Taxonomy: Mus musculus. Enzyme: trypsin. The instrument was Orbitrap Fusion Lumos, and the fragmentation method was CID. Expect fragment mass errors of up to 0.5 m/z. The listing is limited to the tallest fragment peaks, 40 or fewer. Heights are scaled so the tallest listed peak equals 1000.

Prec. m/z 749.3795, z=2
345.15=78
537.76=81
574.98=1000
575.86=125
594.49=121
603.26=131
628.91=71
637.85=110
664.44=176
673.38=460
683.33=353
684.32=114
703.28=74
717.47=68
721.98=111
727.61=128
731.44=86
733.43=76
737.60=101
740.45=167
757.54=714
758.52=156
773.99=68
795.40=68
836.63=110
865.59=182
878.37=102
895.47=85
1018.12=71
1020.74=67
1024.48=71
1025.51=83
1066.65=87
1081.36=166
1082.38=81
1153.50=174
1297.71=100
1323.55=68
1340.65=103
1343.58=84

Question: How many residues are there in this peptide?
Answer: 10 residues.

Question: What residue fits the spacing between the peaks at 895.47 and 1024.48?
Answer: The residue mass of glutamate (E) is 129.04, which matches the gap of 129.01.

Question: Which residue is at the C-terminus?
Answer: Arginine (R)

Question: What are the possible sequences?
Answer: [TMT6plex]-DEEFQFQGLR (confidence 99%)

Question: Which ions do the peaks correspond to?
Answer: 603.26 = b3; 731.44 = y6-NH3; 740.45 = p-H2O^2; 878.37 = b5; 895.47 = y7; 1024.48 = y8; 1025.51 = b6; 1153.50 = y9 or b7; 1323.55 = b9

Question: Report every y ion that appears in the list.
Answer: y7 and y8.

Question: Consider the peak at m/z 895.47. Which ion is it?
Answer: That peak, m/z 895.47, is y7: the last 7 residues (FQFQGLR), charge 1+.